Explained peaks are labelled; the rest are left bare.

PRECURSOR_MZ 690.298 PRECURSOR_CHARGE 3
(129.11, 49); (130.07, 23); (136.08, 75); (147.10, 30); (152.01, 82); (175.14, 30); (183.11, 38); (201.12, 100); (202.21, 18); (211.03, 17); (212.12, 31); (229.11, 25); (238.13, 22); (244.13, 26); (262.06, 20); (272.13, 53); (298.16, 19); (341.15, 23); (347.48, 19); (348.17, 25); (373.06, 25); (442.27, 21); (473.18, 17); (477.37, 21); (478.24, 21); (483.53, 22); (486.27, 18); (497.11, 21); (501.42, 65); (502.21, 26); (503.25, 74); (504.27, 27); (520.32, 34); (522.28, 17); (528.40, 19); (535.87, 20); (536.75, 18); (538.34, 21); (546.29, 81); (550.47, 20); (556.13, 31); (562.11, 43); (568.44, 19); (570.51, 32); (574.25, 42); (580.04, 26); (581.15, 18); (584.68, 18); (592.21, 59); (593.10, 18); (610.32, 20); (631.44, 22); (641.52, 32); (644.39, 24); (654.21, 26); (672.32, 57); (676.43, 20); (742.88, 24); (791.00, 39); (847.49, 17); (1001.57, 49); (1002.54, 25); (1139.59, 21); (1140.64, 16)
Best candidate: unassigned

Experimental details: The sample was prepared from Mus musculus. What were the spectra measured on? Orbitrap Fusion Lumos. Fragment masses are of low resolution, good to about 0.5 m/z.